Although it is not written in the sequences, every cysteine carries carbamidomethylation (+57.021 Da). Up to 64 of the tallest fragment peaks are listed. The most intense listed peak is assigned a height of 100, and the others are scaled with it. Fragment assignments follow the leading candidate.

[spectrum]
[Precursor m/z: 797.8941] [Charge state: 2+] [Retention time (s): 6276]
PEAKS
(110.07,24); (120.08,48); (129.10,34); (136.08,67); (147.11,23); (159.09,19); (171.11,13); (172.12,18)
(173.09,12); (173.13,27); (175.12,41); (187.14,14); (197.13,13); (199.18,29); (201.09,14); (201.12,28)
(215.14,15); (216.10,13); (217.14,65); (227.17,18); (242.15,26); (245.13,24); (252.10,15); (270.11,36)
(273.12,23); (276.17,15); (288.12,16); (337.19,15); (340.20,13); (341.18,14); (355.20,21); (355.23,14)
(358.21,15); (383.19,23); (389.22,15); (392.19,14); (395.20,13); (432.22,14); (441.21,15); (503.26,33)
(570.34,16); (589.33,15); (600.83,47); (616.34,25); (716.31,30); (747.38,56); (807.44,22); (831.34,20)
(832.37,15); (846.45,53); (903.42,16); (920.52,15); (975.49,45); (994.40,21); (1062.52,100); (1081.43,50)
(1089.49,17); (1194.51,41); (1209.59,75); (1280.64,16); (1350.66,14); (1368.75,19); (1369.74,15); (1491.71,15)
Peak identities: 175.12 -> y1, 432.22 -> y3, 503.26 -> y4, 616.34 -> y5, 747.38 -> y6, 846.45 -> y7, 975.49 -> y8, 1062.52 -> y9, 1209.59 -> y10, 171.11 -> b2, 216.10 -> int(SGA), 273.12 -> int(GSGA), 120.08 -> Imm-F
Proposed peptide: LGSGAFSEVMLAQER, 90%
Mods: none; Chemical formula: C68H111N19O23S; Calculated monoisotopic mass: 1593.7821 Da; Precursor error: -5.3 ppm; Intensity explained: 32%; Cleavages seen: 10 of 14; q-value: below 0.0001; Protein: Calcium/calmodulin-dependent protein kinase type 1B (Pnck, Q9QYK9); Position in protein: 21-35; Neutral mass: 1593.774 Da; Order not fixed by the main ion series: L1-G2, S3-A5, Q13-E14

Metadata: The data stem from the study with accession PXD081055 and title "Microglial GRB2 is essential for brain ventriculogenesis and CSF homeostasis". Sampled organism(s): Mus musculus. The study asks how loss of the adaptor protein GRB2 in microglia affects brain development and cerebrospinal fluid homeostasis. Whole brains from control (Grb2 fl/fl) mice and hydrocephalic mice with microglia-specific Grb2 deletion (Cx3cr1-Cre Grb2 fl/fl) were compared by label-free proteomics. Digestion: trypsin. The fragmentation method was HCD, and the measurements were made on Q Exactive Plus.